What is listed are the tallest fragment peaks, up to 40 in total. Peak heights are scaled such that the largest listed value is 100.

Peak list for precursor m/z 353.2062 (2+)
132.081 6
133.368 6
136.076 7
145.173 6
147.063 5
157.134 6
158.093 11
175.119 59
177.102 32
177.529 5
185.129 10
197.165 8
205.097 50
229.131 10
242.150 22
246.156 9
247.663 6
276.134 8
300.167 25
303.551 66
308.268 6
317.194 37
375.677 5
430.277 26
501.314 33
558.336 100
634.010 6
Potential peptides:
1) FGALAAR [0.99]
Modifications: none | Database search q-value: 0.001 | Source protein: HHIP like 1 (HHIPL1, F6SQN2) | Species: Equus caballus | Observed mass: 704.398 Da | Residues the ladder does not order: none
Peak annotations: internal AL-CO = 157.134, y1-NH3 = 158.093, y1 = 175.119, a2 = 177.102, internal AL = 185.129, b2 = 205.097, y2-NH3 = 229.131, internal GAL = 242.150, y2 = 246.156, b3 = 276.134, y3-NH3 = 300.167, y3 = 317.194, y4 = 430.277, y5 = 501.314, y6 = 558.336

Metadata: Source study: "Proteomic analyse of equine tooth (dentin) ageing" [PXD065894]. The material is from Equus caballus. Dentin powder decalcified with EDTA, then guanidine hydrochloride extraction, dialysis, trypsin digestion, C18 ZipTip desalting; nano-LC C18 90 min gradient, Q Exactive HF DDA top16 HCD, label-free quantification. Recorded for this sample: material: dentin. Proteolysis: trypsin. Instrument used: Q Exactive HF.